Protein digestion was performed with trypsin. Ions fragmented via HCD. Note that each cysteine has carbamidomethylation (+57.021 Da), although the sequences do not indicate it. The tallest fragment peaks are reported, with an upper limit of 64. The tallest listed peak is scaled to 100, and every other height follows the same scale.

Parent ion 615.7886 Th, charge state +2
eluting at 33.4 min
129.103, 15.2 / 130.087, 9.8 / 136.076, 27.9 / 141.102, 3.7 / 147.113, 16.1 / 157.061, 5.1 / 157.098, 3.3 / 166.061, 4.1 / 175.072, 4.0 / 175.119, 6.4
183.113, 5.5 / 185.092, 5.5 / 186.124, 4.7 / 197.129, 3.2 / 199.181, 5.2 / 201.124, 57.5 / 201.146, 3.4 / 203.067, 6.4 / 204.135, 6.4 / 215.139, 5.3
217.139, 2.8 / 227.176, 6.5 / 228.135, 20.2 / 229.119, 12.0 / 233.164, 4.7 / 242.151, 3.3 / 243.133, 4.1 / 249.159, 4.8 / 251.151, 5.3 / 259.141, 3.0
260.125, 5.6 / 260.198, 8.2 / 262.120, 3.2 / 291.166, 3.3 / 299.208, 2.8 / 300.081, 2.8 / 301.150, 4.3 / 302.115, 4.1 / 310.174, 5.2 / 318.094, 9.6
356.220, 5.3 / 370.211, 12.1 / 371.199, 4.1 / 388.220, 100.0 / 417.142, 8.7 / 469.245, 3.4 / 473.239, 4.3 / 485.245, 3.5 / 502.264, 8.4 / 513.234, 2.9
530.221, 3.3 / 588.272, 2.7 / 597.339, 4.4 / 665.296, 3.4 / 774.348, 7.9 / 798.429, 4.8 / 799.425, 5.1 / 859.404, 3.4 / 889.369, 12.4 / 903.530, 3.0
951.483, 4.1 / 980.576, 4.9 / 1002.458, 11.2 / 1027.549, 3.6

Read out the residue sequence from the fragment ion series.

The precursor has m/z 615.7886 and charge 2+, which gives a neutral mass of 1229.563 Da.

Reading the y ions from the C-terminus, with water plus a proton (19.018) as the start:
y1 147.113: +128.095 = K
y2 310.174: +163.061 = Y
y3 473.239: +163.065 = Y
y4 588.272: +115.033 = D
y5 774.348: +186.076 = W
y6 889.369: +115.021 = D
y7 1002.458: +113.089 = L/I
Remaining mass between the last y ion and MH+: 228.11 = a gap that fits D + L/I, or E + V, or M + P (order open)

These steps get as far as <228.11>LDWDYYK, leaving the gaps open. L = Leu or Ile.

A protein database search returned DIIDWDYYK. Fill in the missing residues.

Gap 228.11 -> DI (228.111)
Calculated mass 1229.560 Da; observed 1229.563 Da.

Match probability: 99%
Annotated peaks:
a2 201.124
immonium Y 136.076
y1 147.113
y1-H2O 129.103
y6 889.369
b2 229.119
y7 1002.458
y1-NH3 130.087
int(DWD) 417.142
y5 774.348
y2 310.174
y3 473.239
int(IDWD) 530.221
y4 588.272